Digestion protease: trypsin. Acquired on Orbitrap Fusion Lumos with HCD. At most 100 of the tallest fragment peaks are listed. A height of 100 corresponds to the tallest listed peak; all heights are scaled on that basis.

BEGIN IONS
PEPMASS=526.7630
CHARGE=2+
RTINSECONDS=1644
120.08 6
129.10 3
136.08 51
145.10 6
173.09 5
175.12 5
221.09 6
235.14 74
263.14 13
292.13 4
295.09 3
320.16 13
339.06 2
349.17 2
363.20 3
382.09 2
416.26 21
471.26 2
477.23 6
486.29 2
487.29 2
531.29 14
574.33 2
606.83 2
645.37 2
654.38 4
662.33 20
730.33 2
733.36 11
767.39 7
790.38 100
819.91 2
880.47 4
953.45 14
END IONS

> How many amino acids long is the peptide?
The peptide is 10 residues long.

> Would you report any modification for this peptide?
Modifications to report: none.

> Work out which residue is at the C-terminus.
Arginine (R).

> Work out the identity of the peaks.
175.12: y1; 416.26: y4; 531.29: y5; 662.33: y6; 733.36: y7; 790.38: y8; 953.45: y9; 477.23: y9²⁺; 263.14: b2; 320.16: b3; 235.14: a2; 221.09: internal YG; 292.13: internal YGA; 136.08: imm(Y)

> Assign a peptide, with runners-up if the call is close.
VYGAMDGAIR [99%]

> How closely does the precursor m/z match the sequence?
The calculated value is m/z 526.7633, and the resulting error is -0.6 ppm.

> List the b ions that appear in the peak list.
b2 and b3.